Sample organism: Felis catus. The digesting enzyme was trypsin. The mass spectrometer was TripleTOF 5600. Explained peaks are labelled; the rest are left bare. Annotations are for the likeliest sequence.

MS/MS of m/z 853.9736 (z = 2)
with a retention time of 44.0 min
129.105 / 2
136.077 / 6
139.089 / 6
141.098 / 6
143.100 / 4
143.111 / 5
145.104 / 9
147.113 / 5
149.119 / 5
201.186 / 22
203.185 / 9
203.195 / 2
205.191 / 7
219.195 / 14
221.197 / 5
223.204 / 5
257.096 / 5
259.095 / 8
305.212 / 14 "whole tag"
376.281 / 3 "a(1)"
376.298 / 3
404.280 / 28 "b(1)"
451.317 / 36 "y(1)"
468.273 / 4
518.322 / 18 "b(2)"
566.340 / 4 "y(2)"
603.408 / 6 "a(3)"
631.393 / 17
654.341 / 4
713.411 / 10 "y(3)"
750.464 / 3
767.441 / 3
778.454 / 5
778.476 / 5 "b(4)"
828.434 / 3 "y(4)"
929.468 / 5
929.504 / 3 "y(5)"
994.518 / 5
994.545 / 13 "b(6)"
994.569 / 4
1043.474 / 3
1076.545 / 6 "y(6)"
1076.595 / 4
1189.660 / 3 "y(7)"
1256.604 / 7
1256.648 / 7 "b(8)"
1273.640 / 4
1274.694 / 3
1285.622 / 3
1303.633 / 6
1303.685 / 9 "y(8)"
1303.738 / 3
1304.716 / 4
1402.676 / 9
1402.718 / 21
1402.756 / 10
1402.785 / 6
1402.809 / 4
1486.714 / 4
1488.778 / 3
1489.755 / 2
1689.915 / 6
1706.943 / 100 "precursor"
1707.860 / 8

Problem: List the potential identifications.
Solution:
* (+304.21)-VNLFTDFDK(+304.21): 99%

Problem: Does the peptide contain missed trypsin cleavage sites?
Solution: Zero missed sites.

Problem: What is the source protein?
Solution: Eukaryotic translation initiation factor 3 subunit B (EIF3B, A0ABI7W587), residues 258 to 266.

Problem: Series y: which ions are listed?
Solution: y1, y2, y3, y4, y5, y6, y7 and y8.

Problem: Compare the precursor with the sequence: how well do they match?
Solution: m/z (calc) = 853.9823; error = -10.2 ppm.